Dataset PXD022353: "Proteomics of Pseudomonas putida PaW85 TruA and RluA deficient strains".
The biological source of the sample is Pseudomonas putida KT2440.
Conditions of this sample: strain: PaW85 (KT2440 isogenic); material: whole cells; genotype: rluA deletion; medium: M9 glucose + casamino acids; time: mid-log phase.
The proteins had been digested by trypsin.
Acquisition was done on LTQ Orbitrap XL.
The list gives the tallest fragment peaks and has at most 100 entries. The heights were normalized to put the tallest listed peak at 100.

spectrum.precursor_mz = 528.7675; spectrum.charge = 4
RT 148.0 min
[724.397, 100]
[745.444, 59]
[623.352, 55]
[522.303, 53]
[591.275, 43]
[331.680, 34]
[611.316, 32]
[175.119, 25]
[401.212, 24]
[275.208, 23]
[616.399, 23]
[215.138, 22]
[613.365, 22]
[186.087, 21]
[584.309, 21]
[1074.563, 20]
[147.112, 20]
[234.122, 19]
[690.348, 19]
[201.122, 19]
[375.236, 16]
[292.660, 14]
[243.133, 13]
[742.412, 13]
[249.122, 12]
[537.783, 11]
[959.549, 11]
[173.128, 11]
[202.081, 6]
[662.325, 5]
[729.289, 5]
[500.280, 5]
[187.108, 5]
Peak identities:
  147.112 y1 +K
  275.208 y2 +K
  616.399 y5 +ELV
  745.444 y6 +E
  959.549 y8 +DV
  1074.563 y9 +D
  537.783 y9++
  611.316 y10++ +F
  591.275 b5
  690.348 b6 +V
  249.122 a2
Best match: FEKGEVSNFDDVEELVKK
Probability: 99%
Modified residues: none; Elemental formula: C94H146N22O33; Calculated mass: 2111.0423 Da; Matched intensity: 35%; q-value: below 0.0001; Organism: Pseudomonas putida; Neutral mass: 2111.041 Da; Order taken from the database: F1-E5, S7-N8, D11-V12, E14-V16